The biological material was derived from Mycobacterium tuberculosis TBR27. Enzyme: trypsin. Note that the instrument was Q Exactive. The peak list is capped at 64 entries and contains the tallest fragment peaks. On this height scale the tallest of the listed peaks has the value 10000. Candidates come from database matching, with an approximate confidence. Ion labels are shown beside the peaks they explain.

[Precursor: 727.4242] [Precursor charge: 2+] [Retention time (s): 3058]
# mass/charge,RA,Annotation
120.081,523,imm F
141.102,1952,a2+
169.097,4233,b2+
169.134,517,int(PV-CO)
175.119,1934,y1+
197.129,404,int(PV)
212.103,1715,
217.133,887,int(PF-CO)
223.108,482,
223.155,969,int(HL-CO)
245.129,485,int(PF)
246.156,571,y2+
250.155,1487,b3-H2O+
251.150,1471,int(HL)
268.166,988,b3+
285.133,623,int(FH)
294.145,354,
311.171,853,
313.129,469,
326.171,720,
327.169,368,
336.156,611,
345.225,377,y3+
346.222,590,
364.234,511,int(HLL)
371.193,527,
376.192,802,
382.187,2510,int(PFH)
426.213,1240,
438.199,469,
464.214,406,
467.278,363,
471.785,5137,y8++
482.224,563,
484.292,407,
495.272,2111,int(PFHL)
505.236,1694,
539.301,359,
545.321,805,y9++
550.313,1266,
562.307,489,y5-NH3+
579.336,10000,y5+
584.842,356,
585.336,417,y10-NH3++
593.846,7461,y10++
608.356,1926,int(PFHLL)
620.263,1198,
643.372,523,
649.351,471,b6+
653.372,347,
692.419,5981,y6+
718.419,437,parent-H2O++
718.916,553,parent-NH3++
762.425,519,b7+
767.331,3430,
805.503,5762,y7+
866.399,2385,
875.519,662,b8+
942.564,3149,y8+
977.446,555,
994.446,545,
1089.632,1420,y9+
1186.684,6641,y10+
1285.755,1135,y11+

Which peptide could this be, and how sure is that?
1. APVPFHLLPHVAR 99%

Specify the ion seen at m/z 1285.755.
Ion: y11+. m/z: 1285.755. Corresponds to the last 11 residues (VPFHLLPHVAR), charge 1+.

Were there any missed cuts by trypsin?
Count: 0.